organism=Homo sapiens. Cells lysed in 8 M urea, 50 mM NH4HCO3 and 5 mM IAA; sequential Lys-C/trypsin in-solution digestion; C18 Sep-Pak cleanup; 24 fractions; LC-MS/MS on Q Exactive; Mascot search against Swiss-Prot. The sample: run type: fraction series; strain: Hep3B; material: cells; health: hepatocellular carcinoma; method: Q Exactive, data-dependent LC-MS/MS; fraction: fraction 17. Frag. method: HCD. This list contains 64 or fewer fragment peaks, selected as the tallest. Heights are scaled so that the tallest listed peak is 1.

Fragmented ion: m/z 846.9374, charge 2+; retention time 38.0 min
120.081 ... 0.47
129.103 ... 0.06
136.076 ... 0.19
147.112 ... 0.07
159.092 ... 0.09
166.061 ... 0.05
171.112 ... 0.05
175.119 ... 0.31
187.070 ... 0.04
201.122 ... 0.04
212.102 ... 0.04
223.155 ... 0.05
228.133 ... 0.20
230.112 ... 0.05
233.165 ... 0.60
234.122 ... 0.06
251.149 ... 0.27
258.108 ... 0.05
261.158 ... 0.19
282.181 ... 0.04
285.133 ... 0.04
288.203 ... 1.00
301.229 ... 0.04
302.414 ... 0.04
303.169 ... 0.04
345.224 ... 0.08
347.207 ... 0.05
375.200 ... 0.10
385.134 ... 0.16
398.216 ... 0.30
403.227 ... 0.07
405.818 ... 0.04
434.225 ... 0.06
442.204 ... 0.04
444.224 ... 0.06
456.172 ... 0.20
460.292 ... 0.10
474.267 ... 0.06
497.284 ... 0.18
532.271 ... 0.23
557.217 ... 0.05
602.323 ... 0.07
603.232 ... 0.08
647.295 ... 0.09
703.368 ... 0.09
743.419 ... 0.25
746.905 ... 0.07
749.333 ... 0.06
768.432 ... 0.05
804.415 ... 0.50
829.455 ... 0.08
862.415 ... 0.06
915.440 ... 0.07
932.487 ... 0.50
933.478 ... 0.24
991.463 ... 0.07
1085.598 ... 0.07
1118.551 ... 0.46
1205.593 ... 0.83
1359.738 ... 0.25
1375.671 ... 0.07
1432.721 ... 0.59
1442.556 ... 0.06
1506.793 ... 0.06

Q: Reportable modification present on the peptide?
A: No, none.

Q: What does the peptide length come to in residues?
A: Residue count: 15.

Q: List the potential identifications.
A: FIGGLSWQTTQEGLR
Probability correct: 0.99

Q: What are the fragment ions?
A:
- 175.12: y1
- 288.20: y2
- 345.22: y3
- 474.27: y4
- 602.32: y5
- 703.37: y6
- 804.42: y7
- 932.49: y8
- 1118.55: y9
- 1205.59: y10
- 1375.67: y12
- 1432.72: y13
- 261.16: b2
- 375.20: b4
- 915.44: y8-NH3
- 233.17: a2
- 347.21: a4
- 171.11: int IG
- 187.07: int EG
- 201.12: int LS
- 212.10: int QT-H2O
- 228.13: int IGG
- 230.11: int QT
- 258.11: int QE
- 444.22: int GLSW
- 120.08: imm(F)
- 159.09: imm(W)

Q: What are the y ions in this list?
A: y1, y2, y3, y4, y5, y6, y7, y8, y9, y10, y12 and y13.

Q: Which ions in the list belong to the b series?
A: b2 and b4.

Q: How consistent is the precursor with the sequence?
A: The calculated m/z equals 846.9388; accordingly, the error equals -1.7 ppm.

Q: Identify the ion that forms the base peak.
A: The identity of the m/z 288.203 peak is y2: the last 2 residues (LR), charge 1+.